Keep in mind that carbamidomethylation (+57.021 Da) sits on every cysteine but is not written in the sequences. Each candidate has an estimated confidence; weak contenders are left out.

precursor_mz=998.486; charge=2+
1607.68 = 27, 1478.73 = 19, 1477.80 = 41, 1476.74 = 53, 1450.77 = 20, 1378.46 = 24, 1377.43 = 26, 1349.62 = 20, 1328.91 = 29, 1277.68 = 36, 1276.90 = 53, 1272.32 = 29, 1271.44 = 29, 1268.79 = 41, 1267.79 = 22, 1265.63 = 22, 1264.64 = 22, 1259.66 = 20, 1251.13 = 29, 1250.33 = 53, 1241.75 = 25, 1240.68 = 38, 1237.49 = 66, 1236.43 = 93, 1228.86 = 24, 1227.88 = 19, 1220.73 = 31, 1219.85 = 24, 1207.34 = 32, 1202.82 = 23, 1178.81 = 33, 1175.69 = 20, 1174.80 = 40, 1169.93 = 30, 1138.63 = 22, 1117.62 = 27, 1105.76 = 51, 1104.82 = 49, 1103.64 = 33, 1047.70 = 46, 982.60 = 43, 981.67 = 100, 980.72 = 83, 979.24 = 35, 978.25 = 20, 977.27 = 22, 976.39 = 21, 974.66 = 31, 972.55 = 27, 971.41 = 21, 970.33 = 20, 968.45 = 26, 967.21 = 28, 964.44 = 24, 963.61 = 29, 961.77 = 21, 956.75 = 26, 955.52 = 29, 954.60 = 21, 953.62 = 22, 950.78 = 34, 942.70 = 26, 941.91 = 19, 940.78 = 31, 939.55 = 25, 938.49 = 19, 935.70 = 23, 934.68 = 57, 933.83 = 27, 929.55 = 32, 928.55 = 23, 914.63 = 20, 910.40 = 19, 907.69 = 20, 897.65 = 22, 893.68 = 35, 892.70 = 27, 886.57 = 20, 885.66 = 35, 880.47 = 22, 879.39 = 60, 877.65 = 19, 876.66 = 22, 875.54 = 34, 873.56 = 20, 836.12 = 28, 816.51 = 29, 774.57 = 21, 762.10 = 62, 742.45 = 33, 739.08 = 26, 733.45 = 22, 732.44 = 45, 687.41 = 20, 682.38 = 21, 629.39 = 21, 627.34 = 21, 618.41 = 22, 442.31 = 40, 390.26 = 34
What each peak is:
* 390.26 = y4
* 618.41 = y6
* 732.44 = y7
* 879.39 = y8
* 1236.43 = y11
* 1349.62 = y12
* 1450.77 = y13
* 836.12 = y15++
* 885.66 = y16++
* 875.54 = b8
* 1117.62 = b10
* 1264.64 = b11
* 629.39 = b6-H2O
* 742.45 = b7-H2O
* 733.45 = y7 isotope
* 876.66 = b8 isotope
* 880.47 = y8 isotope
* 1237.49 = y11 isotope
* 1265.63 = b11 isotope
Best candidate: (+42.01)-LAVGYTLDELM(+15.99)NDITGGR (confidence 65%) / something else (confidence 35%)
Observed mass: 1994.957 Da

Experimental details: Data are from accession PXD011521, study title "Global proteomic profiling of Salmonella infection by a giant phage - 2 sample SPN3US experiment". Proteins were subjected to digestion with trypsin. Instrument used: LTQ Orbitrap Velos. Fragment masses are of low resolution, good to about 0.5 m/z.